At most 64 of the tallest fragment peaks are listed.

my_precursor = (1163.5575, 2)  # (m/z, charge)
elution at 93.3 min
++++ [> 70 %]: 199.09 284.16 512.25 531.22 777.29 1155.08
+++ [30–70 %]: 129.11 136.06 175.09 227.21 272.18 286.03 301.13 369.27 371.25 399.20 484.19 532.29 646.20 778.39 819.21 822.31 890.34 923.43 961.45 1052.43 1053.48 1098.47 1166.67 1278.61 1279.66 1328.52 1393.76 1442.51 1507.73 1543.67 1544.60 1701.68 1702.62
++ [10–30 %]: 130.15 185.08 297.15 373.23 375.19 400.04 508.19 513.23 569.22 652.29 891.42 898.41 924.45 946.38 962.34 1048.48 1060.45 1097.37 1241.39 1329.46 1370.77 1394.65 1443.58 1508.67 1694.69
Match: MKDEEWNDIIETNLSSVFR [high, 99%]
Modifications: none
Theoretical neutral mass: 2325.0947 Da
Error: +2.5 ppm
Share of listed intensity explained: 21%
Backbone bonds with an ion: 10 of 18
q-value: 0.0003
Order not fixed by the main ion series: K2-D3, E4-W6, N13-S15, S16-F18
Peak labels: 175.09 -> y1+; 375.19 -> b3+; 508.19 -> y4+; 819.21 -> b6+; 822.31 -> y7+; 923.43 -> y8+; 924.45 -> y8+ isotope; 1048.48 -> b8+; 1052.43 -> y9+; 1098.47 -> y18++; 1278.61 -> y11+; 1279.66 -> y11+ isotope; 1393.76 -> y12+; 1394.65 -> y12+ isotope; 1507.73 -> y13+; 1508.67 -> y13+ isotope

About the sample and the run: Digestion was done with trypsin. The spectra come from Orbitrap Fusion, and fragmentation was by HCD. Fragment tolerance: 0.5 m/z.